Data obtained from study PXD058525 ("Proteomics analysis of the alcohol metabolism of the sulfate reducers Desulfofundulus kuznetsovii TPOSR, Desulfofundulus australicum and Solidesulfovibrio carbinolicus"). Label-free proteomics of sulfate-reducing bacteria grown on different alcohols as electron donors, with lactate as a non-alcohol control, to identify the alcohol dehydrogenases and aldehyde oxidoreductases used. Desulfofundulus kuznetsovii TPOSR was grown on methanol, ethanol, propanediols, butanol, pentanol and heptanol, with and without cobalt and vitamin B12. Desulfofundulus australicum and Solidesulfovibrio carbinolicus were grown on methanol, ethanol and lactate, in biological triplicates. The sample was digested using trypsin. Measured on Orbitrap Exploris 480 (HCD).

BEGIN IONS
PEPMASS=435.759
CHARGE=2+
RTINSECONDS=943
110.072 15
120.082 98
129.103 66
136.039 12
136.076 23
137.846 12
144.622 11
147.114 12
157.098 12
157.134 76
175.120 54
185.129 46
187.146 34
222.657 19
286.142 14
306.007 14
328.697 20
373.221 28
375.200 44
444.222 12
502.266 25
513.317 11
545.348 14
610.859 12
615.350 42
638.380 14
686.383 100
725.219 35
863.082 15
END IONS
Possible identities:
#1 ALALEPTR | 0.99
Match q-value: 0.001; Source protein: Peptidase C39 (C3Y92_18845, A0A4P6HPG2); Protein positions: 352-359; Precursor neutral mass: 869.503 Da
Identified fragments: y1 (175.120), y3 (373.221), y4 (502.266), y5 (615.350), y6 (686.383), b2 (185.129), a2 (157.134)